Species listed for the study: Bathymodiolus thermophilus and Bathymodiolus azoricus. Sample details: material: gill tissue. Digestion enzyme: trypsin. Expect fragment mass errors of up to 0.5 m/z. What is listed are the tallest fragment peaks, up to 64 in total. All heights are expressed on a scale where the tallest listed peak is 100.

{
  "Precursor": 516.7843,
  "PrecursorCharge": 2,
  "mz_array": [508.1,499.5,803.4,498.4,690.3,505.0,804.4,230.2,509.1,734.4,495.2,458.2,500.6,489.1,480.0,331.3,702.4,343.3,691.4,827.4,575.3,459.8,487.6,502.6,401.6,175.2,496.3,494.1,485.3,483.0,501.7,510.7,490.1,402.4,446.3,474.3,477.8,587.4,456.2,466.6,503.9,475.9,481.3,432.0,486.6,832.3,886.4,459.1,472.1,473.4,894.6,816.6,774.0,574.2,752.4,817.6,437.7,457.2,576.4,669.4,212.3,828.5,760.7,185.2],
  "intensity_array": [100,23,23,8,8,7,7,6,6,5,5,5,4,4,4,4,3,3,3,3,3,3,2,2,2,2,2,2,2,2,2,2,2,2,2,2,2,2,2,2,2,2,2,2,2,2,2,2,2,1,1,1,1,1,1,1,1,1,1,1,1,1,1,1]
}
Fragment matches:
y3+: 331.3
y5+: 575.3
y6+: 690.3
y7+: 803.4
b2+: 230.2
b3+: 343.3
b4+: 458.2
b6+: 702.4
p-H2O++: 508.1
b4+ M+1: 459.1
y5+ M+1: 576.4
y6+ M+1: 691.4
y7+ M+1: 804.4
Leading candidate: TKIDEDLAK
How sure: 0.99
Mods: none | Formula: C44H77N11O17 | Error: +4.0 ppm | Matched intensity: 54% | Backbone bonds with an ion: 4 of 8 | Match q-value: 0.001 | Observed mass: 1031.554 Da | Order taken from the database: T1-K2, E5-D6, L7-K9